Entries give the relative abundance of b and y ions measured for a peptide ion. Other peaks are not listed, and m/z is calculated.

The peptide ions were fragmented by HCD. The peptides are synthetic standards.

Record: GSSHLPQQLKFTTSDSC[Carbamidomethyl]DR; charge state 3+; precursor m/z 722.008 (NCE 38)
145.061  1 "b2"
175.119  59 "y1"
290.146  7 "y2"
290.148  7 "b6²⁺"
354.177  71 "b7²⁺"
369.152  61 "b4"
418.206  7 "b8²⁺"
450.177  2 "y3"
482.236  84 "b5"
537.209  84 "y4"
579.289  4 "b6"
608.767  7 "y10²⁺"
652.236  14 "y5"
707.347  15 "b7"
729.338  2 "y12²⁺"
739.268  31 "y6"
835.406  25 "b8"
840.315  54 "y7"
841.894  22 "y14²⁺"
941.363  79 "y8"
948.490  10 "b9"
1088.431  100 "y9"
1216.526  28 "y10"
1329.610  11 "y11"

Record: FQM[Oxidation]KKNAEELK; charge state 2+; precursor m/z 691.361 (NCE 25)
147.113  23 "y1"
260.197  60 "y2"
276.134  81 "b2"
389.239  18 "y3"
423.170  20 "b3"
553.797  53 "y9²⁺"
561.766  30 "b9²⁺"
617.827  23 "y10²⁺"
618.308  100 "b10²⁺"
703.362  35 "y6"
831.457  24 "y7"
1106.587  37 "y9"
1122.525  57 "b9"

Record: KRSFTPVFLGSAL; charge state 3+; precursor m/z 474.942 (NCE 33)
132.102  100 "y1"
203.139  12 "y2"
359.206  3 "b6²⁺"
408.740  9 "b7²⁺"
482.274  22 "b8²⁺"
519.304  2 "b4"
538.816  8 "b9²⁺"
567.327  5 "b10²⁺"
610.843  4 "b11²⁺"
620.352  3 "b5"
646.362  2 "b12²⁺"
816.473  8 "b7"
963.541  7 "b8"

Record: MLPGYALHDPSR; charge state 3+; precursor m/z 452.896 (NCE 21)
175.119  1 "y1"
245.132  13 "b2"
306.148  1 "y5²⁺"
359.204  8 "y3"
398.209  1 "y7²⁺"
474.231  2 "y4"
479.741  2 "y8²⁺"
508.251  5 "y9²⁺"
548.268  1 "b10²⁺"
556.778  100 "y10²⁺"
611.290  3 "y5"
613.320  3 "y11²⁺"
724.374  2 "y6"
795.411  1 "y7"

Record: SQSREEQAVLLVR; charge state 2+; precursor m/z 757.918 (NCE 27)
175.119  100 "y1"
216.098  22 "b2"
274.187  13 "y2"
387.271  11 "y3"
458.710  12 "b8²⁺"
459.231  20 "b4"
500.355  21 "y4"
508.244  33 "b9²⁺"
564.786  28 "b10²⁺"
588.274  12 "b5"
599.424  7 "y5"
606.857  11 "y10²⁺"
621.328  19 "b11²⁺"
650.373  14 "y11²⁺"
670.461  13 "y6"
670.862  7 "b12²⁺"
714.402  8 "y12²⁺"
717.316  44 "b6"
798.520  45 "y7"
916.412  7 "b8"
927.562  22 "y8"
1015.480  32 "b9"
1128.564  29 "b10"
1241.648  25 "b11"
1340.717  66 "b12"

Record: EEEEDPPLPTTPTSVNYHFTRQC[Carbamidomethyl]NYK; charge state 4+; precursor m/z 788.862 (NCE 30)
147.113  3 "y1"
259.092  20 "b2"
310.176  2 "y2"
388.135  6 "b3"
424.219  4 "y3"
517.178  3 "b4"
558.766  1 "y8²⁺"
584.250  3 "y4"
627.296  6 "y9²⁺"
632.205  21 "b5"
638.969  18 "y15³⁺"
672.651  7 "y16³⁺"
708.828  1 "y10²⁺"
729.257  27 "b6"
738.685  22 "y18³⁺"
765.849  8 "y11²⁺"
776.379  1 "y19³⁺"
815.383  5 "y12²⁺"
826.310  13 "b7"
841.081  45 "y21³⁺"
858.899  16 "y13²⁺"
868.409  3 "y6"
909.423  16 "y14²⁺"
910.410  6 "b23³⁺"
939.394  44 "b8"
957.949  100 "y15²⁺"
969.457  4 "y7"
1008.466  25 "y25³⁺"
1008.473  25 "y16²⁺"
1058.997  14 "y17²⁺"
1107.523  64 "y18²⁺"
1116.526  6 "y8"
1164.066  3 "y19²⁺"
1212.592  3 "y20²⁺"
1253.584  5 "y9"
1416.648  2 "y10"
1530.691  1 "y11"

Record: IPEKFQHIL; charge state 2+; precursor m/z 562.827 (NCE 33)
211.144  8 "b2"
245.186  11 "y2"
340.187  3 "b3"
382.245  11 "y3"
440.737  93 "b7²⁺"
497.279  16 "b8²⁺"
506.285  100 "y8²⁺"
510.303  3 "y4"
657.372  11 "y5"
743.409  5 "b6"
785.467  23 "y6"
880.468  32 "b7"
914.509  20 "y7"
993.552  3 "b8"
1011.562  27 "y8"